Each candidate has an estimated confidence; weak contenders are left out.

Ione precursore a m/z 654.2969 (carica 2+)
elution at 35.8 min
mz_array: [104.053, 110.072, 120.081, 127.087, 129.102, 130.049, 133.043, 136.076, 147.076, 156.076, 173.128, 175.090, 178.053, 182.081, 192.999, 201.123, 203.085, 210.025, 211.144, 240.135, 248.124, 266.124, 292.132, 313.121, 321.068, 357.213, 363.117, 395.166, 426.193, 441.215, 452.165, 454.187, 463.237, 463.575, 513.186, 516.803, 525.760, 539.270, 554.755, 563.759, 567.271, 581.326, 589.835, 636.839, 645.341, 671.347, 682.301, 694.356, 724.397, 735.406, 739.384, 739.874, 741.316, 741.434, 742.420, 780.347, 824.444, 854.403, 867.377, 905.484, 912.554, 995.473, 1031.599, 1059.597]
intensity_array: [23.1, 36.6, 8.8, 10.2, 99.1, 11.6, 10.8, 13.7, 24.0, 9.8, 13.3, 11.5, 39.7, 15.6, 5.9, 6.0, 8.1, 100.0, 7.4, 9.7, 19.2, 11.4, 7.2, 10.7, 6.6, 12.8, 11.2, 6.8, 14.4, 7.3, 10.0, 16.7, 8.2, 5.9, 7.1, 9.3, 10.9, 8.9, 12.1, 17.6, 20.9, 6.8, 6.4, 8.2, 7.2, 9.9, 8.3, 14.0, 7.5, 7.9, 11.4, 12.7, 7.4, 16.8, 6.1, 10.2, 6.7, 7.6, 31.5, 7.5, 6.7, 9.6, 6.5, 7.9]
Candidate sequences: {"AMNHLN[+0.9840]GQKMY": "almost certain, 98%"}
Mods: deamidation on N6; Explained intensity: 29%; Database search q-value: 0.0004; Protein match: Polypyrimidine tract-binding protein 2 (PTBP2, Q9UKA9); Protein positions: 391-401; Species: Homo sapiens
What each peak is:
| m/z | ion |
|---|---|
| 104.05 | imm M |
| 110.07 | imm H |
| 136.08 | imm Y |
| 175.09 | a2+ |
| 182.08 | y1+ |
| 203.09 | b2+ |
| 313.12 | y2+ |
| 426.19 | a4+ |
| 441.22 | y3+ |
| 454.19 | b4+ |
| 554.76 | b10-H2O++ |
| 563.76 | b10++ |
| 567.27 | b5+ |
| 682.30 | b6+ |
| 741.32 | y6+ |
| 854.40 | y7+ |
| 867.38 | b8+ |
| 995.47 | b9+ |

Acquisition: Sample source (organism): Homo sapiens. The sample: material: prefrontal cortex, sarkosyl-insoluble filament extract; clinical group: FTLD-TDP type C; extract: sarkosyl-insoluble, chymotrypsin digest; fraction: 2. The proteins underwent chymotrypsin digestion. Spectra were recorded on Q Exactive Plus using HCD fragmentation.